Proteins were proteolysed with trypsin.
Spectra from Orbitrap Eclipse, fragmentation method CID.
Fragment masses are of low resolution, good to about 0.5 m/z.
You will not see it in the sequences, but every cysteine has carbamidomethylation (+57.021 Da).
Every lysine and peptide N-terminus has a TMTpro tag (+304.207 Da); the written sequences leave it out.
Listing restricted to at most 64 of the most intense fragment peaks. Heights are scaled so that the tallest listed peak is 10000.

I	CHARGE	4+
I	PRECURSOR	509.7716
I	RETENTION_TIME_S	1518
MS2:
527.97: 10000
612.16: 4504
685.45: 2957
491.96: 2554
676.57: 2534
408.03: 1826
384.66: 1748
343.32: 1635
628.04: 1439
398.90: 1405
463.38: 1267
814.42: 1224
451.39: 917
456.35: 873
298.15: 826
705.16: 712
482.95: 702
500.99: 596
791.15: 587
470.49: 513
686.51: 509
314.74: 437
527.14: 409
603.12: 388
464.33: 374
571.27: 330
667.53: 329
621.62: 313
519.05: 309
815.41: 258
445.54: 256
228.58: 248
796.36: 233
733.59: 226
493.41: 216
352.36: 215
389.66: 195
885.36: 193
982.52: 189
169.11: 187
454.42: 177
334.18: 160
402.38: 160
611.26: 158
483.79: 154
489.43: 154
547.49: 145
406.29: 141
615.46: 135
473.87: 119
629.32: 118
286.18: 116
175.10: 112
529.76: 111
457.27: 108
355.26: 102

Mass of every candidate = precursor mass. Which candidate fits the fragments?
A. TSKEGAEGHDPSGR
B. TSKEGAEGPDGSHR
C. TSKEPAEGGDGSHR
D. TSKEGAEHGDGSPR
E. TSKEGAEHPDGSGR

Candidate C: TSKEPAEGGDGSHR.

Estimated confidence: 99%
Marked peaks:
527.97 b4++
612.16 b6++
685.45 y7+
491.96 y10++
676.57 b7++
408.03 y8++
343.32 y7++
398.90 y8-H2O++
463.38 b3++
814.42 y8+
456.35 y4+
705.16 b8++
482.95 y10-H2O++
791.15 b10++
686.51 y7+ M+1
314.74 y6++
571.27 y5+
815.41 y8+ M+1
796.36 y8-H2O+
733.59 b9++
493.41 b2+
982.52 y10+
457.27 y4+ M+1